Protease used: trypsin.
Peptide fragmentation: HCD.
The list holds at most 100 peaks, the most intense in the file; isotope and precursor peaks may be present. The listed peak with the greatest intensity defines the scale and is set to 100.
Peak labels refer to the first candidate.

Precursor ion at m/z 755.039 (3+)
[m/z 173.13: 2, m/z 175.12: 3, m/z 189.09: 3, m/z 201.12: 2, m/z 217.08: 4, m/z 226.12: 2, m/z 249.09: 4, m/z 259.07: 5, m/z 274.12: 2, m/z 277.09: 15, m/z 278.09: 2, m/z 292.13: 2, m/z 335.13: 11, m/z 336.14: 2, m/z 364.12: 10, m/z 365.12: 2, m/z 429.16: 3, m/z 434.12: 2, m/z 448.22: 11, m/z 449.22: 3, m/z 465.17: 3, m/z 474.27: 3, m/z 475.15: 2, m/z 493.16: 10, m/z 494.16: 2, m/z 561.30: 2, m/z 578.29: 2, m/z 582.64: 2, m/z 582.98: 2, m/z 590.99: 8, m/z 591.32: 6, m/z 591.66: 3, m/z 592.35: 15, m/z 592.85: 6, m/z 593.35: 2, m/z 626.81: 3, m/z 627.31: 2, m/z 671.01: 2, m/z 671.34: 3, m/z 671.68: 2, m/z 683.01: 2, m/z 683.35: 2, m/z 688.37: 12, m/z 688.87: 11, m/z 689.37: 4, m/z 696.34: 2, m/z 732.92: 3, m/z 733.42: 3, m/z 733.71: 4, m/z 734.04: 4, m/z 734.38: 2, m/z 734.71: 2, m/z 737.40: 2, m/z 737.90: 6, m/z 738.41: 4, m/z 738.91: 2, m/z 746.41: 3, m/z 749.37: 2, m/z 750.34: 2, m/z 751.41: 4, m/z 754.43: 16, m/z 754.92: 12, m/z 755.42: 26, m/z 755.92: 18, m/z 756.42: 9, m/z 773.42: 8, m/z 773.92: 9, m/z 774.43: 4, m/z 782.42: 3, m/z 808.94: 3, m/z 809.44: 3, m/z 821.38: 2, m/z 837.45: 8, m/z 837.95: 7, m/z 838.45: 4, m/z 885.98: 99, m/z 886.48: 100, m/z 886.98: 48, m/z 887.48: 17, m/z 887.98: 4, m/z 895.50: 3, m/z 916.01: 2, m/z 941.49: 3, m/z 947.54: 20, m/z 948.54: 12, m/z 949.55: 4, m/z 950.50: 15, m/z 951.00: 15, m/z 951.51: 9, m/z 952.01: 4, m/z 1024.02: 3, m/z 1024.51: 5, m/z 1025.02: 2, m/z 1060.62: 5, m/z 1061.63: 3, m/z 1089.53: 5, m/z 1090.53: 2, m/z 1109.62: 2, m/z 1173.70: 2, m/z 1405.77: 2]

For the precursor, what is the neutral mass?
(m/z − 1.00728) × 3 = 2262.095 Da.

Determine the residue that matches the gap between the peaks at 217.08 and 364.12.
The interval measures 147.04 and matches methionine (M) with oxidation, residue mass 147.04.

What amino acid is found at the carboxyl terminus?
Arginine, i.e. R.

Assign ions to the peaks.
175.12 y(1); 688.37 y(12)(2+); 737.90 y(13)(2+); 773.42 y(14)(2+); 808.94 y(15)(2+); 837.45 y(16)(2+); 885.98 y(17)(2+); 950.50 y(18)(2+); 1024.02 y(19)(2+); 683.01 y(19)(3+); 217.08 b(2); 364.12 b(3); 493.16 b(4); 941.49 y(18)-H2O(2+); 429.16 b(4)-CH4SO; 475.15 b(4)-H2O; 189.09 a(2); 465.17 a(4); 733.71 prec-CH4SO(3+); 226.12 int(PGA); 249.09 int(EM[Oxidation]-CO); 259.07 int(EM[Oxidation]-H2O); 277.09 int(EM[Oxidation]); 278.09 int(EM[Oxidation]) 13C; 365.12 b(3) 13C; 494.16 b(4) 13C; 683.35 y(19)(3+) 13C; 688.87 y(12)(2+) 13C; 689.37 y(12)(2+) 13C2; 734.04 prec-CH4SO(3+) 13C; 734.38 prec-CH4SO(3+) 13C2; 734.71 prec-CH4SO(3+) 13C3; 738.41 y(13)(2+) 13C; 738.91 y(13)(2+) 13C2; 773.92 y(14)(2+) 13C; 774.43 y(14)(2+) 13C2; 809.44 y(15)(2+) 13C; 837.95 y(16)(2+) 13C; 838.45 y(16)(2+) 13C2; 886.48 y(17)(2+) 13C; 886.98 y(17)(2+) 13C2; 887.48 y(17)(2+) 13C3; 951.00 y(18)(2+) 13C; 951.51 y(18)(2+) 13C2; 952.01 y(18)(2+) 13C3

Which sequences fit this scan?
SEM[Oxidation]EPGAAVPALRLESAFSER, probability 0.99